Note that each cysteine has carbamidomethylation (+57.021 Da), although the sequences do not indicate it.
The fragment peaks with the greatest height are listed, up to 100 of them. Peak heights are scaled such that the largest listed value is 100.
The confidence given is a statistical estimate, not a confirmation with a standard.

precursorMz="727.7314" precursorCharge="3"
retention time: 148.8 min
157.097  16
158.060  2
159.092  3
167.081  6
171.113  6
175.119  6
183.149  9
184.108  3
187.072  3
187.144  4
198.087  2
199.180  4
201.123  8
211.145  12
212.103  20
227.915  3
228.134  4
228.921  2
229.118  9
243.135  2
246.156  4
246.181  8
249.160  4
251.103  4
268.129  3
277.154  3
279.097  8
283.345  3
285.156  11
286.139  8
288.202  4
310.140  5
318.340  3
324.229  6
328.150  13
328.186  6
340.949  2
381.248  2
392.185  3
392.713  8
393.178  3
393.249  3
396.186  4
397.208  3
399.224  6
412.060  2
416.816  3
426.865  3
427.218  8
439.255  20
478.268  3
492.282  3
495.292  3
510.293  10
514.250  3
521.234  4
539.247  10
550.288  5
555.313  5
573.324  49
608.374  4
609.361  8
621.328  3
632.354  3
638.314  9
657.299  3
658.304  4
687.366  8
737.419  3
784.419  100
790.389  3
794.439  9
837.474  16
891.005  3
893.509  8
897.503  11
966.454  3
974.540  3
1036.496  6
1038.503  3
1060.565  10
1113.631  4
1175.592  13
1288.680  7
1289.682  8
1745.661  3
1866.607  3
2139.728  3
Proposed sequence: GVQPLLDAVLDYLPNPTEVK (99%)
Modifications: none | Chemical formula: C100H161N23O31 | Matched intensity: 75% | Bond coverage: 13 of 19 | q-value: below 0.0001 | Source protein: Elongation factor G, mitochondrial (GFM1, A0A8P4JZC3) | Residues: 303-322 | Protein's organism: Dicentrarchus labrax | Order taken from the database: G1-V2, P4-L5, D7-A8, P16-E18, V19-K20
Fragment annotation: b2 (157.097) | AV internal (171.113) | PL-CO internal (183.149) | PN-CO internal (184.108) | DA internal (187.072) | LD-CO internal (201.123) | PL internal (211.145) | PN internal (212.103) | VQ internal (228.134) | LD internal (229.118) | y2 (246.181) | YL-CO internal (249.160) | DY-CO internal (251.103) | b3-NH3 (268.129) | YL internal (277.154) | DY internal (279.097) | b3 (285.156) | DAV internal (286.139) | PTE-H2O internal (310.140) | PLL internal (324.229) | PTE internal (328.150) | VLD internal (328.186) | y7²⁺ (392.713) | LDAV internal (399.224) | PTEV internal (427.218) | PLLD internal (439.255) | b5-NH3 (478.268) | b5 (495.292) | PLLDA internal (510.293) | PNPTE internal (539.247) | y5-H2O (555.313) | y5 (573.324) | b6 (608.374) | PLLDAV internal (609.361) | PNPTEV internal (638.314) | y6 (687.366) | y7 (784.419) | b8 (794.439) | b9 (893.509) | y8 (897.503) | y9 (1060.565) | y10 (1175.592) | y11 (1288.680) | y11 M+1 (1289.682)

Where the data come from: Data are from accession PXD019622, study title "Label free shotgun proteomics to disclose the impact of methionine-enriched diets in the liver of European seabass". Biological source: Dicentrarchus labrax. Sample conditions: material: liver; time: 85 days of feeding. Proteins were cut into peptides with trypsin. Instrument used: Q Exactive.